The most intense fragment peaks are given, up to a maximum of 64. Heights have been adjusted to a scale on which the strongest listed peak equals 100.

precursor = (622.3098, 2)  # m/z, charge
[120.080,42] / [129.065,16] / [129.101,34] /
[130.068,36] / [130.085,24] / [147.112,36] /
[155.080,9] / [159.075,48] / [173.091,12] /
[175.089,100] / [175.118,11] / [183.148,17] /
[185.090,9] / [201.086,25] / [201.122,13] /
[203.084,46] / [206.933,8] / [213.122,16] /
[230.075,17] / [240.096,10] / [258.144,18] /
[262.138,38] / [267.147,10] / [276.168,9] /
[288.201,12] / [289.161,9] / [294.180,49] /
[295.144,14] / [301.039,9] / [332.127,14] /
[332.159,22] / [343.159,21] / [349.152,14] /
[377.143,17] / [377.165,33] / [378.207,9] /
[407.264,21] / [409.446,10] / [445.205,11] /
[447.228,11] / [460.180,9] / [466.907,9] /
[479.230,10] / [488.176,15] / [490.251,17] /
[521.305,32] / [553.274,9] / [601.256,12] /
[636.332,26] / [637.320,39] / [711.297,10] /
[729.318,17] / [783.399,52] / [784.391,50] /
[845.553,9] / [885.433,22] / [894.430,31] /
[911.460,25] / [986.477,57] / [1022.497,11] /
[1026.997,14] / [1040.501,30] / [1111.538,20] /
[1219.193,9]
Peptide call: TGVTTFFIDDK 99%
Chemical formula: C57H86N12O19; Monoisotopic mass: 1242.6132 Da; Protein match: Methionyl-tRNA formyltransferase (fmt, A5FNN7)
Peak labels: {"147.112": "y1", "262.138": "y2", "377.165": "y3", "490.251": "y4", "637.320": "y5", "784.391": "y6", "885.433": "y7", "986.477": "y8", "159.075": "b2", "258.144": "b3", "129.101": "y1-H2O", "130.085": "y1-NH3", "120.080": "Imm-F"}

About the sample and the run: Source species: Flavobacterium johnsoniae UW101. Recorded for this sample: strain: UW101; material: soluble fraction; extract: SDS-PAGE gel bands, trypsin digest. Digestion protease: trypsin. Instrument: Orbitrap Fusion Lumos.